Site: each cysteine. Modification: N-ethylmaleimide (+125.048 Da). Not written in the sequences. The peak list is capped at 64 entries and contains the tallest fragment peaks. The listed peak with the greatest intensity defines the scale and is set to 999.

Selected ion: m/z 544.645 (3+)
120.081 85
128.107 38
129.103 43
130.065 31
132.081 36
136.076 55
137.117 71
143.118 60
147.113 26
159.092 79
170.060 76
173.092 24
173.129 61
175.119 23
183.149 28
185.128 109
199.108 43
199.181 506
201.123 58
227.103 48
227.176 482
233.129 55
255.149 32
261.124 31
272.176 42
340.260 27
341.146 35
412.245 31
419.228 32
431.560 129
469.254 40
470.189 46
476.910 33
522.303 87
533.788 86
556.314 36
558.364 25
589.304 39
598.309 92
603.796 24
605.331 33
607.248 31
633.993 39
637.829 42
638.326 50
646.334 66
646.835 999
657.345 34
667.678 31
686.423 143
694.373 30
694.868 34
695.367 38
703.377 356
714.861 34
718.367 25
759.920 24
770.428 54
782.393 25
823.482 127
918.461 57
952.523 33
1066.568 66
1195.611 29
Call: LLLPENEHGAFLIR(+10) (99%)
PTMs: a heavy SILAC label on R14 | Elemental formula: C69[13C]6H120N16[15N]4O20 | Calculated monoisotopic mass: 1630.9070 Da | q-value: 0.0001 | Source protein: Tyrosine-protein kinase Src42A (Src42A, Q9V9J3) | Organism: Drosophila melanogaster | Measured neutral mass: 1630.913 Da | Order taken from the database: G9-A10, F11-I13
Assigned peaks: 120.081: imm F, 185.128: y1, 199.108: int PE-CO, 199.181: a2, 227.103: int PE, 227.176: b2, 340.260: b3, 341.146: int PEN, 412.245: y7++, 431.560: y11+++, 469.254: y12+++, 470.189: int PENE, 533.788: y9++, 558.364: y4, 589.304: y10-H2O++, 598.309: y10++, 607.248: int PENEH, 637.829: y11-H2O++, 638.326: y11-NH3++, 646.835: y11++, 686.423: y6, 694.373: y12-H2O++, 694.868: y12-NH3++, 695.367: y12-NH3++ isotope, 703.377: y12++, 759.920: y13++, 823.482: y7, 952.523: y8, 1066.568: y9, 1195.611: y10

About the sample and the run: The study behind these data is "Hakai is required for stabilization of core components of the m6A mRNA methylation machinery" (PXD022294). The sample analysed here came from Drosophila melanogaster. Peptides were generated by digestion with trypsin. Precursors were fragmented using HCD; instrument: Q Exactive Plus.